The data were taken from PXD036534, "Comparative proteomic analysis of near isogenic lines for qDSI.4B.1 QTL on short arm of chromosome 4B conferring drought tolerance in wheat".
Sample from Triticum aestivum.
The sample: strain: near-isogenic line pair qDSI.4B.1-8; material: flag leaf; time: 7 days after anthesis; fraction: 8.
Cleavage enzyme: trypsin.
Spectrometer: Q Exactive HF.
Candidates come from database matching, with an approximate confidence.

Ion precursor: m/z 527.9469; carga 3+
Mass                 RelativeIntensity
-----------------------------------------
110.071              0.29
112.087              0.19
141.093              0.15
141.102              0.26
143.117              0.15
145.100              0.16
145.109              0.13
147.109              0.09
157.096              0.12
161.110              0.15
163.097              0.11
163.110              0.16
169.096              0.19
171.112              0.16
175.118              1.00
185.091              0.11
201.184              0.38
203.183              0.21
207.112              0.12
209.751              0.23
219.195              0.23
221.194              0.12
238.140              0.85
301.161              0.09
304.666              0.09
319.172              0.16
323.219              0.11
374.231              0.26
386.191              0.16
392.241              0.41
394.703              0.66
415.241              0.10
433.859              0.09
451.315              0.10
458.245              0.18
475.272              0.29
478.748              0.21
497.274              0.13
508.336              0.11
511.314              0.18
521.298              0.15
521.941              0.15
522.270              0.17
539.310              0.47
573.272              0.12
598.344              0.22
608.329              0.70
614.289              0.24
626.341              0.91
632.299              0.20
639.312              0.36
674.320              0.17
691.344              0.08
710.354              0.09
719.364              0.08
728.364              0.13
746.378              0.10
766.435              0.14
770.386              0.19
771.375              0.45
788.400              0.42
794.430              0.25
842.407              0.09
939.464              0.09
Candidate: (itraq8)-SFSPAPTDSGRR (confidence 99%)
Modified residues: an iTRAQ 8-plex tag on the N-terminus | Matched intensity: 67% | Bond coverage: 7 of 11 | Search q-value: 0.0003 | Order taken from the database: P4-A5, T7-D8, S9-R11
What each peak is:
112.087,immonium R-NH3
141.102,PA-CO internal
157.096,SP-CO internal
169.096,PA internal
175.118,y1
185.091,SP internal
238.140,y4^2
301.161,SGR internal
386.191,y7-NH3^2
392.241,b1
394.703,y7^2
458.245,y4-NH3
475.272,y4
478.748,y9^2
511.314,a2
521.298,b2-H2O
521.941,precursor-H2O^3
522.270,y10^2
539.310,b2
573.272,y5-NH3
598.344,a3
608.329,b3-H2O
614.289,PTDSGR internal
626.341,b3
674.320,y6-NH3
691.344,y6
766.435,a5
770.386,y7-H2O
771.375,y7-NH3
788.400,y7
794.430,b5
842.407,y8-NH3
939.464,y9-NH3